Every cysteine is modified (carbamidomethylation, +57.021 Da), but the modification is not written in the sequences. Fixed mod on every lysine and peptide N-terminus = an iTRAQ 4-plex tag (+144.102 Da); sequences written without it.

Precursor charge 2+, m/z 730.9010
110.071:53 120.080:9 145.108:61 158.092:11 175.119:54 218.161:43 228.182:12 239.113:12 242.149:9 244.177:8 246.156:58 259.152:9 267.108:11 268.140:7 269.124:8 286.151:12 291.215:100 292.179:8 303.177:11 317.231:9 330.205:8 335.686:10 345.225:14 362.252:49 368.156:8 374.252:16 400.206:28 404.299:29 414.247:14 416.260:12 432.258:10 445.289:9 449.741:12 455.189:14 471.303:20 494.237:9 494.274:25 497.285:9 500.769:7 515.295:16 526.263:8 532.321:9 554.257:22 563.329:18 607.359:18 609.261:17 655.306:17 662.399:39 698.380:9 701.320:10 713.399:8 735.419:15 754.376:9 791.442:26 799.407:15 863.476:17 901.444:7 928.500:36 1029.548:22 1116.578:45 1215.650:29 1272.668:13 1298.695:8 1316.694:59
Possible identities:
#1 TVSTHEVFLQR, 99%
Elemental formula: C62[13C]3H105N18[15N]O19; Intensity explained: 55%; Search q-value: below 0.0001; Observed mass: 1459.787 Da
Annotation:
* 175.119 = y1
* 303.177 = y2
* 416.260 = y3
* 563.329 = y4
* 662.399 = y5
* 791.442 = y6
* 928.500 = y7
* 1029.548 = y8
* 1116.578 = y9
* 1215.650 = y10
* 246.156 = b1
* 345.225 = b2
* 432.258 = b3
* 335.686 = b5(2+)
* 799.407 = b6
* 400.206 = b6(2+)
* 449.741 = b7(2+)
* 158.092 = y1-17
* 286.151 = y2-17
* 414.247 = b3-18
* 515.295 = b4-18
* 218.161 = a1
* 317.231 = a2
* 239.113 = internal TH
* 242.149 = internal LQ
* 267.108 = internal HE
* 368.156 = internal THE
* 455.189 = internal STHE
* 110.071 = H immonium
* 120.080 = F immonium
* 145.108 = tag ion

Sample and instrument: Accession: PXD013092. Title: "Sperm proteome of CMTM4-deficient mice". Material from Mus musculus was analysed. Conditions of this sample: material: sperm; itraq mix: Cmtm4 knockout and wild type. Protein digestion was performed with trypsin. Acquired on Q Exactive.